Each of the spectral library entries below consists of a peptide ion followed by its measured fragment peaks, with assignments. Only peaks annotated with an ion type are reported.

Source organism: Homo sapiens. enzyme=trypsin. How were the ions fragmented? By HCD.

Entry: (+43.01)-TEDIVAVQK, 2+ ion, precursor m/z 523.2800
102.055 (51) [Imm-E]
117.066 (26) [a1]
129.102 (72) [y1-18]
130.086 (30) [y1-17]
145.061 (55) [b1]
147.113 (59) [y1]
258.144 (31) [y2-17]
275.171 (32) [y2]
374.239 (27) [y3]
389.130 (57) [b3]
445.277 (71) [y4]
544.345 (100) [y5]
657.429 (33) [y6]
772.458 (76) [y7]
901.494 (29) [y8]
Confidence: 0.99